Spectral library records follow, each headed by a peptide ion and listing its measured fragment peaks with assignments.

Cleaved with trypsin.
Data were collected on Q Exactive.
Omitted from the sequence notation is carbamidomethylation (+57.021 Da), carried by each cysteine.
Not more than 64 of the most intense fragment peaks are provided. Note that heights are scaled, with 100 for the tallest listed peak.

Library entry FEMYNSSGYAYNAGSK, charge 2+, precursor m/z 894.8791
1606.6169, 8
1518.5518, 9
1478.8240, 11
1218.5100, 8
1125.3672, 7
1104.5065, 6 y11+
1079.3812, 8
930.4282, 11 y9+
710.3482, 10 y7+
639.3040, 16 y6+
626.2618, 6
476.2456, 24 y5+
459.2191, 5 y5-NH3+
442.3972, 13
409.1536, 3 internal-MYN
408.1573, 7 b3+
369.5558, 4
362.2015, 18 y4+
291.1658, 17 y3+
277.1174, 100 b2+
267.1155, 10
249.1228, 42 a2+
248.0782, 4
222.0955, 4
207.1110, 4
189.7612, 4
185.0921, 5
147.1130, 5 y1+
136.0753, 32 immonium Y
130.0862, 4 y1-NH3+
129.1022, 7 y1-H2O+
126.4641, 4
120.0807, 58 immonium F
104.0523, 5 immonium M
102.0551, 4 immonium E
Reliability: 0.99

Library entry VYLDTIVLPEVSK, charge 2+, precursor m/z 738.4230
1262.6646, 3
1213.7073, 15 y11+
1195.7019, 3 y11-H2O+
1100.6228, 22 y10+
1082.6104, 3 y10-H2O+
986.6100, 6
985.5935, 11 y9+
937.4475, 3
884.5460, 18 y8+
771.4625, 43 y7+
705.3826, 2 b6+
687.3726, 2 b6-H2O+
672.3940, 36 y6+
654.3846, 3 y6-H2O+
592.2990, 3 b5+
588.3036, 1
574.2882, 4 b5-H2O+
559.3099, 100 y5+
542.3191, 8
541.2994, 4 y5-H2O+
538.3254, 2
524.3092, 3
493.2310, 3 internal-YLDT
491.2516, 3 b4+
475.2206, 7
443.2526, 4 internal-LDTI
439.2560, 6 internal-VLPE
431.2139, 2
429.2352, 13 internal-DTIV
425.2401, 5
413.2048, 6 internal-PEVS
411.2617, 3
411.2245, 4
397.2468, 3
392.1824, 8 internal-YLD
376.2230, 3 b3+
340.1873, 2 internal-LPE
333.2142, 12 y3+
330.1665, 12 internal-LDT
326.1716, 16 internal-PEV
314.2081, 5 internal-TIV
312.1559, 10 internal-LDT-H2O
298.1760, 1
298.1401, 2
277.1549, 5 internal-YL
263.1396, 38 b2+
249.1604, 7 internal-YL-CO
237.1236, 4
235.1447, 56 a2+
234.1452, 6 y2+
229.1186, 5 internal-LD
227.1030, 12 internal-PE
217.0826, 4 internal-DT
215.1393, 4 internal-TI
213.1598, 4 internal-IV
199.1082, 1 internal-PE-CO
187.1447, 3 internal-TI-CO
185.1652, 2 internal-IV-CO
185.1290, 1
169.1338, 2
147.1132, 3 y1+
136.0759, 47 immonium Y
129.1025, 5 y1-H2O+
120.0810, 2
Reliability: 0.99

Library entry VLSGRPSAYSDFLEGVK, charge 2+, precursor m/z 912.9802
1824.9485, 100 p+
1650.8445, 3
1584.7627, 4
1579.7833, 16 b15+
1550.9110, 10
1550.6609, 17
1522.7441, 15 b14+
1438.7007, 3
1417.7188, 5
1394.7109, 7 b13+ M+1
1393.7197, 4 b13+
1383.6848, 3
1365.7073, 5
1312.6467, 4 y12+
1280.6212, 14 b12+
1209.5845, 3
1183.6125, 3
1164.5441, 4
1133.5610, 47 b11+
1110.5059, 3
1036.5566, 40
1001.4859, 2
939.5027, 3
931.5045, 3 b9+
896.4950, 2
890.4510, 7
807.4149, 3 y7+
802.4454, 6
785.4170, 3
748.3713, 3
701.3958, 3
692.3983, 2 y6+
620.3197, 4
616.3688, 3
567.2832, 3 b11++
513.3135, 4 b5+
509.7737, 3 b10++
503.2823, 4
479.2311, 4
444.9889, 2
437.2913, 12
432.2457, 4 y4+
388.2564, 4
387.7001, 7
387.6673, 2
380.1616, 5
303.2036, 8 y3+
275.1721, 3
258.1451, 6 internal-LSG
247.1450, 7
246.1812, 2 y2+
242.1507, 2
240.1357, 3 internal-LSG-H2O
235.1198, 3
218.1506, 2
213.1602, 3 b2+
198.6688, 3
198.6571, 13
197.1653, 3
185.1652, 3 a2+
147.1129, 15 y1+
136.0759, 8 immonium Y
130.0865, 8 y1-NH3+
129.1008, 21 y1-H2O+
Reliability: 0.99

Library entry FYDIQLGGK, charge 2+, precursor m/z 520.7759
893.4747, 4 y8+
730.4116, 17 y7+
698.4275, 1
690.9454, 2
615.3844, 8 y6+
597.1176, 8
502.2986, 5 y5+
485.2708, 8 y5-NH3+
484.2900, 3
439.2315, 1
426.1664, 4 b3+
392.1830, 1 internal-YDI
374.2412, 16 y4+
357.1772, 12 internal-DIQ
344.9757, 1
338.1802, 1
311.1395, 2 b2+
301.0612, 2
300.0625, 7
283.1448, 22 a2+
279.0989, 3 internal-YD
261.1562, 17 y3+
246.1458, 1
242.1495, 5 internal-IQ
229.1187, 5 internal-DI
214.1557, 2 internal-IQ-CO
204.1344, 6 y2+
201.1236, 8 internal-DI-CO
186.1238, 1 y2-H2O+
185.1652, 2
167.0559, 2
147.1132, 4 y1+
136.0760, 57 immonium Y
130.0867, 3 y1-NH3+
129.1025, 10 y1-H2O+
120.0811, 100 immonium F
110.0719, 3
103.0548, 5
101.0701, 5 immonium Q
Reliability: 0.99

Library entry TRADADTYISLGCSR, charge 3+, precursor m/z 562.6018
1425.6396, 2
1076.4944, 3 b10-H2O+
979.4838, 3
961.4768, 8
894.3943, 30 b8+
876.3886, 4 b8-H2O+
868.3911, 8
866.4008, 28 a8+
850.3712, 6
833.4203, 4
822.3737, 2
792.4039, 16 y7+
747.4058, 46
736.3429, 6
731.3301, 35 b7+
713.3267, 18 b7-H2O+
687.3112, 6
679.3213, 65 y6+
667.3203, 3
650.3395, 9
649.3135, 10
630.2842, 33 b6+
592.2890, 13 y5+
566.2785, 24
538.2795, 4
521.3063, 9
515.2568, 2 b5+
479.2032, 41 y4+
473.2407, 8
462.1755, 3 y4-NH3+
453.1921, 17
445.2445, 5
444.2216, 6 b4+
374.2410, 4
374.1701, 20
285.1011, 28
282.1808, 3
275.1712, 10
269.6451, 2
262.1509, 3 y2+
258.1445, 15 internal-SLG
257.1609, 8
245.1248, 5 y2-NH3+
228.1352, 2
227.1026, 22
221.1034, 10
219.1493, 4
204.0771, 5
202.0827, 7
201.1229, 5 internal-IS
199.1072, 9
175.1192, 4 y1+
173.1293, 9 internal-IS-CO
171.0762, 2
169.0973, 7
158.0925, 6 y1-NH3+
147.1131, 10
136.0759, 100 immonium Y
130.0865, 7
129.1026, 12
120.0814, 9
119.0495, 6
112.0394, 3
101.0714, 2
Reliability: 0.99

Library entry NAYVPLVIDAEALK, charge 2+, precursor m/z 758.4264
3108.8831, 3
1527.7778, 3
1330.7639, 5 y12+
1167.6993, 12 y11+
1138.6870, 7
1130.5403, 4
1068.6342, 100 y10+
998.5035, 5
971.5795, 6 y9+
922.5211, 4
885.4220, 6
884.4152, 3
858.4952, 14 y8+
809.4431, 20
770.3921, 4
738.4030, 11
696.3575, 4
654.3644, 4
646.3425, 12 y6+
613.3273, 3
609.3630, 4 internal-PLVIDA
599.3029, 4
538.3251, 9 internal-PLVID
531.3159, 12 y5+
500.2355, 6
496.2792, 3
460.2777, 5 y4+
448.2198, 4 b4+
423.2964, 6 internal-PLVI
395.3031, 3
387.1516, 7 internal-DAEA
349.1511, 93 b3+
332.1246, 8 b3-NH3+
331.2351, 3 y3+
331.1410, 8 b3-H2O+
321.1564, 7 a3+
310.2128, 16 internal-VPL
304.1302, 3
290.1138, 7
288.2033, 2
284.1609, 3
268.1655, 3
262.1187, 2
261.1599, 3
260.1974, 3 y2+
235.1442, 5
235.1078, 4 internal-AY
233.1658, 4
231.0981, 3
217.1371, 3
215.1394, 3
211.1443, 14 internal-PL
203.1034, 3
186.0876, 22 b2+
185.1289, 8 internal-AL
183.1497, 9 internal-PL-CO
158.0927, 16 a2+
157.1337, 12 internal-AL-CO
147.1130, 6 y1+
141.0660, 4
136.0760, 76 immonium Y
130.0865, 3 y1-NH3+
129.1025, 17 y1-H2O+
120.0814, 11
Reliability: 0.99